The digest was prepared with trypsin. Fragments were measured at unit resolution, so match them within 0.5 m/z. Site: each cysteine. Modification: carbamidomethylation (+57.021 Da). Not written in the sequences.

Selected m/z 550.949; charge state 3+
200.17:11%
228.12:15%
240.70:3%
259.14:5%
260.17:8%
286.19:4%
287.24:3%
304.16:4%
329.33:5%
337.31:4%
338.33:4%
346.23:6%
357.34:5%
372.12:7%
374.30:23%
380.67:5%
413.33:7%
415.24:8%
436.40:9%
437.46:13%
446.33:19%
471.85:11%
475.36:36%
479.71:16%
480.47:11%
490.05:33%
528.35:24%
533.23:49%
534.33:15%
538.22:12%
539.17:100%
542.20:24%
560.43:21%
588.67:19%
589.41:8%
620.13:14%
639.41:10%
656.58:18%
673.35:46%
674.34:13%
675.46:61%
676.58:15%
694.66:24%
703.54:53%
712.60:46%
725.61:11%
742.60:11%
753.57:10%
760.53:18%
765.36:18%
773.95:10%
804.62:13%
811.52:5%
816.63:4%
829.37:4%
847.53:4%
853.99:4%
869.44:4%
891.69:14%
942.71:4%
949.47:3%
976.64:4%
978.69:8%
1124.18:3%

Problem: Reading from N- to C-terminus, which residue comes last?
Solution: Lysine, i.e. K.

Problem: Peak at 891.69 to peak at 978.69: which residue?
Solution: The gap is 87.00, which matches serine (S), residue mass 87.03.

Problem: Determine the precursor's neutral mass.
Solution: 1649.825 Da; that is (m/z − 1.00728) times 3.

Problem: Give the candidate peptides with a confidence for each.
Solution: NINAFLSSEEATNLK, 99%

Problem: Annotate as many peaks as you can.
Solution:
200.17 → a2
228.12 → b2
260.17 → y2
357.34 → y3-NH3
374.30 → y3
413.33 → b4
415.24 → b8-H2O(2+)
437.46 → y8-H2O(2+)
446.33 → y8(2+)
475.36 → y4
490.05 → y9(2+)
528.35 → y5-H2O
542.20 → b5-H2O
560.43 → b5
588.67 → b11(2+)
620.13 → y11(2+)
639.41 → b12(2+)
673.35 → b6
674.34 → b6 iso1
675.46 → y6
676.58 → y6 iso1
703.54 → y13-H2O(2+)
712.60 → y13(2+)
760.53 → b7
804.62 → y7
847.53 → b8
891.69 → y8
976.64 → b9
978.69 → y9

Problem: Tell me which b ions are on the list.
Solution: b2, b4, b5, b6, b7, b8, b9, b11 and b12.